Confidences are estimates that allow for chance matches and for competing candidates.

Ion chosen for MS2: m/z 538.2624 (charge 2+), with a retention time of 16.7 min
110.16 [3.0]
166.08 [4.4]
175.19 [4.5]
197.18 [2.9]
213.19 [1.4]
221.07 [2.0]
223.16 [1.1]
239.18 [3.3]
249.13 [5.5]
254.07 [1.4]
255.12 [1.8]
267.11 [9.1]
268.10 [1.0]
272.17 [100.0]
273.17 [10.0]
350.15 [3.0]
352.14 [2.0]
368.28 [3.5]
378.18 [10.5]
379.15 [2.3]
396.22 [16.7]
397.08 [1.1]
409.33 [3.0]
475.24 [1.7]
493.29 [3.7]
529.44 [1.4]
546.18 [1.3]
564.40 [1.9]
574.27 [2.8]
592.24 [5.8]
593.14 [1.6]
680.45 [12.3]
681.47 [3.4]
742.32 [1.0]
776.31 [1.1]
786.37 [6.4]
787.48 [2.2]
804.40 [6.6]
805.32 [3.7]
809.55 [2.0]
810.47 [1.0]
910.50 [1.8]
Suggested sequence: (fo)-HTEPVPDPR
How sure: highly likely
Next best: none found
Mods: formylation on the N-terminus | Monoisotopic mass: 1074.5094 Da | Share of listed intensity explained: 84% | Protein: Sarcoplasmic/endoplasmic reticulum calcium ATPase 1 (ATP2A1, O14983) | Protein's organism: Homo sapiens | Residues whose order the peaks leave open: P6-D7
Interpreted peaks: imm(H) = 110.16 | b1+ = 166.08 | y1+ = 175.19 | a2+ = 239.18 | b2-H2O+ = 249.13 | b2+ = 267.11 | y2+ = 272.17 | a3+ = 368.28 | b3-H2O+ = 378.18 | b3+ = 396.22 | b3+ iso1 = 397.08 | b4-H2O+ = 475.24 | b4+ = 493.29 | b5-H2O+ = 574.27 | b5+ = 592.24 | b5+ iso1 = 593.14 | y6+ = 680.45 | y6+ iso1 = 681.47 | b7-H2O+ = 786.37 | b7-H2O+ iso1 = 787.48 | b7+ = 804.40 | b7+ iso1 = 805.32 | y7+ = 809.55 | y7+ iso1 = 810.47

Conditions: The biological source of the sample is Homo sapiens. Label-free proteomic profiling of healthy human skeletal muscle biopsies from two groups, to describe molecular differences in muscle under physiological conditions. The proteomes of the two groups were compared as part of a combined morphological, transcriptomic and proteomic study. Experimental condition: material: skeletal muscle biopsy; clinical group: healthy (no neuromuscular disorder); extract: whole tissue protein lysate, tryptic digest. Digested with trypsin. Mass spectrometer Orbitrap Fusion Lumos, fragmentation HCD. Fragments were measured at unit resolution, so match them within 0.5 m/z.